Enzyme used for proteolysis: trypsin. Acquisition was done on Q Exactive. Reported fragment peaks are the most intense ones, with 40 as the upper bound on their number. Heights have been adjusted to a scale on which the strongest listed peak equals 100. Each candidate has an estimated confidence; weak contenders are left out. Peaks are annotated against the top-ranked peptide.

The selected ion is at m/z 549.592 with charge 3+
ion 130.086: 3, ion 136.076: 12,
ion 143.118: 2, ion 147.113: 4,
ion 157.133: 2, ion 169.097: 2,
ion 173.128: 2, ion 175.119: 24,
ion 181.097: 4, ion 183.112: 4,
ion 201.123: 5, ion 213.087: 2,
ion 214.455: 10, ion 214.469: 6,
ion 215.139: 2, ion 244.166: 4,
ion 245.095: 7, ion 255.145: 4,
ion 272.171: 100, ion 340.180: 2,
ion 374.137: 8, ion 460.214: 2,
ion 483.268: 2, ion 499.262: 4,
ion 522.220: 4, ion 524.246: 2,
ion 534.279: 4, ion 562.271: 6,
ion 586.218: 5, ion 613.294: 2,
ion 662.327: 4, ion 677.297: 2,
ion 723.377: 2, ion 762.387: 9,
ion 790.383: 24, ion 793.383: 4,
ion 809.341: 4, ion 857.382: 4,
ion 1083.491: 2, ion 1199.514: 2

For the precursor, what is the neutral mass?
First m/z − 1.00728, then × 3: 1645.754 Da.

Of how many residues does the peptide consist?
Length: 13 residues.

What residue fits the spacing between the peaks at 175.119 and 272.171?
The gap comes to 97.052. The residue that fits is proline (P), residue mass 97.053.

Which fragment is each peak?
175.119 is y1 | 272.171 is y2 | 613.294 is y5 | 857.382 is y7 | 499.262 is b4 | 662.327 is b5 | 790.383 is b6 | 255.145 is y2-NH3 | 793.383 is y7-CH4SO | 201.123 is a2 | 762.387 is a6 | 213.087 is PN(deam) internal | 245.095 is PM(ox) internal | 374.137 is PM(ox)E internal | 562.271 is NRYQ internal | 586.218 is PM(ox)EPN(deam) internal | 136.076 is Y immonium

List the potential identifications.
LDNRYQPM(ox)EPN(deam)PR
Certainty: probable, 90%